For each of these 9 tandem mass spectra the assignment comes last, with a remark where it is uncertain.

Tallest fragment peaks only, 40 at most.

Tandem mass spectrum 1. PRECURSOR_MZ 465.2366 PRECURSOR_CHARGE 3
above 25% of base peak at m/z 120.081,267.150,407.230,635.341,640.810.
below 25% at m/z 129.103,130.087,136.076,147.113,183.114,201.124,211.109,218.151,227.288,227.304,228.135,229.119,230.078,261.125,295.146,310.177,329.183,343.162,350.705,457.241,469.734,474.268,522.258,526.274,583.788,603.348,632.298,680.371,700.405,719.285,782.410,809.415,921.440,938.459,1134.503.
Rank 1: LNDLEEALQQAK + a sodium ion in place of a proton (+21.982 Da) (site open) 0.90
From protein: Keratin, type II cytoskeletal 2 epidermal (KRT2, P35908)
Species: Homo sapiens
Assigned peaks: 640.810 [y11²⁺], 201.124 [y2-NH3], 632.298 [y11-NH3²⁺], 583.788 [y10²⁺], 147.113 [y1], 938.459 [y8], 809.415 [y7], 526.274 [y9²⁺], 130.087 [y1-NH3], 129.103 [y1-H2O], 469.734 [y8²⁺], 211.109 [b2-NH3], 457.241 [y4-NH3], 218.151 [y2], 228.135 [b2], 921.440 [y8-NH3], 343.162 [b3], 719.285 [b6-NH3], 474.268 [y4], 329.183 [y3-NH3]

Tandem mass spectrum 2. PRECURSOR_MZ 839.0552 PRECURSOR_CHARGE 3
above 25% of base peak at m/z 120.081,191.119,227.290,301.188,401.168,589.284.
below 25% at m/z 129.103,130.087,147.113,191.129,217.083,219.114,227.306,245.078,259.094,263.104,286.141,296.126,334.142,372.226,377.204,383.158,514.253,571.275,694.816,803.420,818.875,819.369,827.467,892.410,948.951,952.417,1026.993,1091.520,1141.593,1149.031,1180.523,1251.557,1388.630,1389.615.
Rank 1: AFDEK[Formyl]LFTFHADIC[Methylthio]TLPDTEK 0.90
Bond coverage: 14 of 20
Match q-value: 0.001
From protein: Albumin (ALB, P02769)
Species: Bos taurus
Order taken from the database: A1-F2, T8-F9, D12-I13, T15-L16, P17-D18, T19-E20
Assigned peaks: 120.081 [F immonium], 191.119 [a2], 589.284 [y5], 401.168 [internal DEK[Formyl]], 1149.031 [y19²⁺], 219.114 [b2], 694.816 [y12²⁺], 377.204 [y3], 1251.557 [y11], 334.142 [b3], 892.410 [y15²⁺], 1180.523 [y10], 952.417 [y8], 147.113 [y1], 1388.630 [y12], 948.951 [y16²⁺], 245.078 [internal DE], 129.103 [y1-H2O], 286.141 [y5-H2O²⁺], 819.369 [y14²⁺ isotope], 1091.520 [y18²⁺], 1026.993 [y17²⁺], 130.087 [y1-NH3], 571.275 [y5-H2O], 803.420 [y7], 263.104 [internal FD], 818.875 [y14²⁺], 383.158 [internal DEK[Formyl]-H2O], 514.253 [internal DEK[Formyl]L], 217.083 [internal DT]

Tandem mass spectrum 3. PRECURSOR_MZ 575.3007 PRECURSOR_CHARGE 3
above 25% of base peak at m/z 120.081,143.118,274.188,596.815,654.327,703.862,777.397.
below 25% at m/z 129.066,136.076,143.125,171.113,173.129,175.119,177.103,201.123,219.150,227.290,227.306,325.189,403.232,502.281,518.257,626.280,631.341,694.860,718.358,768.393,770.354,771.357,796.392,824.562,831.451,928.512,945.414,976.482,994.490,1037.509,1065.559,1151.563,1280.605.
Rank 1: AVFVDLEPTVIDEVR + a sodium ion in place of a proton (+21.982 Da) (site open) 0.90
Assigned peaks: 777.397 [y13²⁺], 143.118 [a2], 120.081 [F immonium], 654.327 [y11²⁺], 596.815 [y10²⁺], 274.188 [y2], 703.862 [y12²⁺], 518.257 [y4], 631.341 [y5], 171.113 [b2], 175.119 [y1], 403.232 [y3], 201.123 [internal TV], 768.393 [y13-H2O²⁺], 976.482 [b9-H2O], 796.392 [b7], 173.129 [internal TV-CO], 831.451 [y7], 928.512 [y8], 994.490 [b9], 694.860 [y12-H2O²⁺]

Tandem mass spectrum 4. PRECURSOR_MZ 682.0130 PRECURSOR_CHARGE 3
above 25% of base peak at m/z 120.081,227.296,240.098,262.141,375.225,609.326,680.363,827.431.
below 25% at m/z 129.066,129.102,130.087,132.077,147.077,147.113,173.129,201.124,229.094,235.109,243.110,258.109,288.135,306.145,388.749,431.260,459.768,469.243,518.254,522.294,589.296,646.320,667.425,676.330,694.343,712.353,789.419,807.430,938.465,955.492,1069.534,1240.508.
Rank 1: EQIK[Hex]SLNNQFASFIDK 0.85
Bond coverage: 10 of 15
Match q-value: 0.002
From protein: Keratin, type II cytoskeletal 1 (KRT1, P04264)
Species: Homo sapiens
Order taken from the database: E1-Q2, I3-N7
Assigned peaks: 680.363 [y6], 827.431 [y7], 120.081 [F immonium], 609.326 [y5], 262.141 [y2], 240.098 [b2-H2O], 375.225 [y3], 258.109 [b2], 147.113 [y1], 129.102 [y1-H2O], 288.135 [internal FAS-H2O], 522.294 [y4], 938.465 [y8-NH3], 306.145 [internal FAS], 955.492 [y8], 229.094 [internal NN], 173.129 [internal SL-CO], 469.243 [y8-H2O²⁺], 243.110 [internal NQ], 235.109 [internal SF], 130.087 [y1-NH3], 1069.534 [y9], 201.124 [internal SL]

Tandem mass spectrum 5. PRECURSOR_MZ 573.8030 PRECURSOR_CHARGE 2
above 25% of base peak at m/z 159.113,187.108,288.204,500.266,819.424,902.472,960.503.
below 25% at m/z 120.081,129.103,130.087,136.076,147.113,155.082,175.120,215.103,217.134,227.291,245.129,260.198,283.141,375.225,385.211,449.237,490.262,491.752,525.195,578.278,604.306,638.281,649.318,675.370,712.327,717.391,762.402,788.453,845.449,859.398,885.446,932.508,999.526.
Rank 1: DVIGIAETGSGK 0.85
Bond coverage: 7 of 11
Order taken from the database: D1-V2, T8-G11
Assigned peaks: 187.108 [a2], 819.424 [y9], 649.318 [y7], 215.103 [b2], 147.113 [y1], 129.103 [y1-H2O], 449.237 [y5], 932.508 [y10], 578.278 [y6], 130.087 [y1-NH3], 762.402 [y8], 385.211 [b4]
Probable second peptide in the scan: FPGQLNSDLR/2 at m/z 573.80, with 175.120 [y1], 245.129 [b2], 288.204 [y2], 490.262 [y4], 604.306 [y5], 717.391 [y6], 845.449 [y7], 859.398 [b8], 902.472 [y8], 999.526 [y9]

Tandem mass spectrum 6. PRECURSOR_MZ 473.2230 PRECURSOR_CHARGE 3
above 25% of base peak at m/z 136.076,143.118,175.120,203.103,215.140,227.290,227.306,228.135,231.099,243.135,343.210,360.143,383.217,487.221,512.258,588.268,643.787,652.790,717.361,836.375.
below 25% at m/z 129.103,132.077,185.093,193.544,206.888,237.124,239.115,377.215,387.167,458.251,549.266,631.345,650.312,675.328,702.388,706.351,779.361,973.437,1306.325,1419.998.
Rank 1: LETTHGQ[Deamidated]TGDTTR 0.99
Bond coverage: 9 of 12
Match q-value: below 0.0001
From protein: Filaggrin-2 (FLG2, Q5D862)
Species: Homo sapiens
Order taken from the database: G9-D10
Assigned peaks: 836.375 [y8], 487.221 [y9²⁺], 643.787 [y12-H2O²⁺], 588.268 [y11²⁺], 175.120 [y1], 215.140 [a2], 652.790 [y12²⁺], 243.135 [b2], 549.266 [y5], 973.437 [y9], 377.215 [y3], 650.312 [y6], 779.361 [y7]

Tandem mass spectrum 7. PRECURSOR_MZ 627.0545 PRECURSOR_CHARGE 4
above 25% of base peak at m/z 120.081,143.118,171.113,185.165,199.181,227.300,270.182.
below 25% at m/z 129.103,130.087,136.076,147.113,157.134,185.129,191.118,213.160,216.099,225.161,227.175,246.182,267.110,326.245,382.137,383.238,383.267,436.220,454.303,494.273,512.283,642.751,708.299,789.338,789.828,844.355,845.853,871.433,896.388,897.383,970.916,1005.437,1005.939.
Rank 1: unassigned

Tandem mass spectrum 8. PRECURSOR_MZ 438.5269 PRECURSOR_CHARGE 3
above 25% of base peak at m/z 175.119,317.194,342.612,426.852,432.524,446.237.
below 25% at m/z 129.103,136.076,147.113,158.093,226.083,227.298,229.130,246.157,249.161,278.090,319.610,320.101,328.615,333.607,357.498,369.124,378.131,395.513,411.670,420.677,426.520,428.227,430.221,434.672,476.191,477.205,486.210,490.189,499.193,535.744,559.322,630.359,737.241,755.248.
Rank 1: ENVSSEALEAAR and a calcium ion in place of two protons (+37.947 Da), position not fixed by the fragments 0.90
Assigned peaks: 432.524 [parent-H2O³⁺], 446.237 [y4], 317.194 [y3], 175.119 [y1], 486.210 [y9²⁺], 559.322 [y5], 395.513 [y11³⁺], 246.157 [y2], 428.227 [y4-H2O], 630.359 [y6], 535.744 [y10²⁺], 357.498 [y10³⁺], 755.248 [b7], 737.241 [b7-H2O], 477.205 [y9-H2O²⁺], 158.093 [y1-NH3], 229.130 [y2-NH3], 226.083 [b2-H2O]

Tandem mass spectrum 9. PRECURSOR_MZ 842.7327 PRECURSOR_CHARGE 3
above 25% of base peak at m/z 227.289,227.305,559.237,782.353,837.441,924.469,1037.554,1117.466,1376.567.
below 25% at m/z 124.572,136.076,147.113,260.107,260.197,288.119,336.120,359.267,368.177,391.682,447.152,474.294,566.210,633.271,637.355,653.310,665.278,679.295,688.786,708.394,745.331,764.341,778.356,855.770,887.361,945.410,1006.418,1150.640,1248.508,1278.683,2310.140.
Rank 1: MVHN[Deamidated]GIEYGDMQLISEAYDVLK 0.95
Bond coverage: 16 of 21
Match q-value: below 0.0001
Order taken from the database: M1-H3, N4-I6, G9-D10
Assigned peaks: 924.469 [y8], 1117.466 [b10], 1037.554 [y9], 782.353 [b7], 559.237 [b10²⁺], 837.441 [y7], 1376.567 [b12], 1150.640 [y10], 1248.508 [b11], 653.310 [b6], 136.076 [Y immonium], 336.120 [internal YGD], 260.107 [internal MQ], 708.394 [y6], 945.410 [b8], 260.197 [y2], 688.786 [b12²⁺], 637.355 [y5], 147.113 [y1], 474.294 [y4], 368.177 [b3], 745.331 [b13²⁺], 391.682 [b7²⁺], 764.341 [b7-H2O], 288.119 [internal SEA], 359.267 [y3]

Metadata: The sample under study is from Arabidopsis thaliana. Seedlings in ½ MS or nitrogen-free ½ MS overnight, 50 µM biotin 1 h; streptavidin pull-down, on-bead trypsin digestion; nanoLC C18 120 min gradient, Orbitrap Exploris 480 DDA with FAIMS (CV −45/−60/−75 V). Recorded for this sample: strain: Col-0; material: seedlings, 7-day-old; extract: streptavidin pull-down of biotinylated proteins, on-bead trypsin digest. The proteins underwent trypsin digestion. Acquired on Orbitrap Exploris 480 with HCD.